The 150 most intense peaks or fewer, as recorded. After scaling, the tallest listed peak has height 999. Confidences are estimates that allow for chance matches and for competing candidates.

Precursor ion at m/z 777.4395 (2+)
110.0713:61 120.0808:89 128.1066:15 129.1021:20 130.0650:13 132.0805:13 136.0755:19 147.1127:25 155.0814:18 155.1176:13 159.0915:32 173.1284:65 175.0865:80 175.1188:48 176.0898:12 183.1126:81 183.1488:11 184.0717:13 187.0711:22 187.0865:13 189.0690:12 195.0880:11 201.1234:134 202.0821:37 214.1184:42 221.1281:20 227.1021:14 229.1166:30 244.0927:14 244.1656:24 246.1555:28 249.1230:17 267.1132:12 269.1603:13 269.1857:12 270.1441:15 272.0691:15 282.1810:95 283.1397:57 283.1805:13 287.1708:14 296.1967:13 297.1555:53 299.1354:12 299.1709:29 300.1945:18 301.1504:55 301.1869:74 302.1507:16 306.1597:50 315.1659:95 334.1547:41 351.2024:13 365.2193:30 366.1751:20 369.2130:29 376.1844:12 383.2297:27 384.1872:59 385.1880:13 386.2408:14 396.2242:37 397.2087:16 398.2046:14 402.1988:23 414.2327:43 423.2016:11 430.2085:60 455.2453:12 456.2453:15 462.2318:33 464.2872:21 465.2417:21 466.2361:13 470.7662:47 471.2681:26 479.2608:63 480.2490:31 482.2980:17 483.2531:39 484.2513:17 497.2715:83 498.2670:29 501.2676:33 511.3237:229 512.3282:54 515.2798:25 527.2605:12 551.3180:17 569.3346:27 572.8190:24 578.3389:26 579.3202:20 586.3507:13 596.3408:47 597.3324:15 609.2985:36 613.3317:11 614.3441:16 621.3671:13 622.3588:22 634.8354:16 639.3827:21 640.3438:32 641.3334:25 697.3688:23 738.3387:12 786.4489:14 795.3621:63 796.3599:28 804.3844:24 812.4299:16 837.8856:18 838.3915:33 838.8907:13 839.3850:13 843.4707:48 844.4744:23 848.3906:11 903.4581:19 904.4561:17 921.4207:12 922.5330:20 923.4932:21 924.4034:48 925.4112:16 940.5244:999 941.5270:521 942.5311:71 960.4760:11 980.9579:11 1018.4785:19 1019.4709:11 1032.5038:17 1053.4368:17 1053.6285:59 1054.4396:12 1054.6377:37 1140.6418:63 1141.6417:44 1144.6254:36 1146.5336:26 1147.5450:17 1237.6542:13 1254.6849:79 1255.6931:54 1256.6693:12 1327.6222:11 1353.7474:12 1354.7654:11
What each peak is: 147.1127 = y1 | 244.1656 = y2 | 301.1869 = y3 | 511.3237 = y5 | 639.3827 = y6 | 786.4489 = y7 | 843.4707 = y8 | 940.5244 = y9 | 470.7662 = y9++ | 1140.6418 = y11 | 1254.6849 = y12 | 1353.7474 = y13 | 201.1234 = b2 | 300.1945 = b3 | 414.2327 = b4 | 501.2676 = b5 | 129.1021 = y1-H2O | 622.3588 = y6-NH3 | 923.4932 = y9-NH3 | 1237.6542 = y12-NH3 | 183.1126 = b2-H2O | 282.1810 = b3-H2O | 396.2242 = b4-H2O | 397.2087 = b4-NH3 | 483.2531 = b5-H2O | 596.3408 = b6-H2O | 173.1284 = a2 | 386.2408 = a4 | 155.0814 = internal-PG | 184.0717 = internal-NS-H2O | 202.0821 = internal-NS | 214.1184 = internal-VN | 283.1397 = internal-VNS-H2O | 297.1555 = internal-TVN-H2O | 301.1504 = internal-VNS | 302.1507 = internal-PGF | 315.1659 = internal-TVN | 365.2193 = internal-PIGP | 402.1988 = internal-TVNS | 430.2085 = internal-PGFQ | 527.2605 = internal-PGFQP | 640.3438 = internal-PGFQPI | 120.0808 = immonium F | 471.2681 = y9++ 13C | 512.3282 = y5 13C | 844.4744 = y8 13C | 941.5270 = y9 13C | 942.5311 = y9 13C2 | 1141.6417 = y11 13C | 1255.6931 = y12 13C
Peptide candidates:
  VTVNSLPGFQPIGPK - 99%
Mods: none
Formula: C72H116N18O20
Precursor mass error: +2.0 ppm
Intensity explained: 62%
Bond coverage: 12 of 14
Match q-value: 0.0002
Protein match: Purkinje cell protein 2 (Pcp2, P12660)
Precursor neutral mass: 1552.864 Da
Order not fixed by the main ion series: V1-T2, P11-I12
Probable co-eluting peptide: AFVHWYVGEGMEEGEFSEAR, charge 3, m/z 777.35; its peaks: 175.1188 = y1 | 246.1555 = y2 | 462.2318 = y4 | 609.2985 = y5 | 738.3387 = y6 | 795.3621 = y7 | 804.3844 = b6 | 924.4034 = y8 | 960.4760 = b8 | 1146.5336 = b10

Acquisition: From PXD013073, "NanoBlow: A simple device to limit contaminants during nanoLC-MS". Origin (species): Mus musculus. Recorded for this sample: material: brain tryptic digest; dose: 500 ng peptide injected. Digestion enzyme: trypsin. Spectra from Q Exactive, fragmentation method HCD.